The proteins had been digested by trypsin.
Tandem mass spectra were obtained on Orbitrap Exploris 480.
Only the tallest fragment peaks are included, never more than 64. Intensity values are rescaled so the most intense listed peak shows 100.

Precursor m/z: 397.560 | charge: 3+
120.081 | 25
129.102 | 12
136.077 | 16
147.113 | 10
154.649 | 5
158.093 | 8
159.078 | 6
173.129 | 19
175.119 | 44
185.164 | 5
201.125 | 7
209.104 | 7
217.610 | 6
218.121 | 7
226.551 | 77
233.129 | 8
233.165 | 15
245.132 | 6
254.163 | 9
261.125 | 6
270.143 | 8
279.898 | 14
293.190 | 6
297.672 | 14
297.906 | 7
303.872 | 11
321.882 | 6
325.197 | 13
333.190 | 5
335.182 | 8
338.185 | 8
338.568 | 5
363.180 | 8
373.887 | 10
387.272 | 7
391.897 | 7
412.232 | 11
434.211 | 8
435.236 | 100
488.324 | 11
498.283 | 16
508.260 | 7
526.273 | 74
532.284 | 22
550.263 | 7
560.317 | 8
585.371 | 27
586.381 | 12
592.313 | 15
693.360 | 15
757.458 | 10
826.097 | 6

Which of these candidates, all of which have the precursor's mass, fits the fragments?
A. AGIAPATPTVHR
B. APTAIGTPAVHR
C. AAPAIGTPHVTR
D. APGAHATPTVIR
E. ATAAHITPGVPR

D

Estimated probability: 99%
What each peak is: 175.119 = y1 | 585.371 = y5 | 488.324 = y4 | 757.458 = y7 | 560.317 = y11^2+ | 434.211 = b5 | 158.093 = y1-17 | 387.272 = y3 | 217.610 = b5^2+ | 293.190 = y5^2+
Another precursor seems to contribute: RPASNIDPYR (3+), giving 254.163 = b2 | 325.197 = b3 | 338.185 = y2 | 412.232 = b4 | 435.236 = y3 | 526.273 = b5 | 550.263 = y4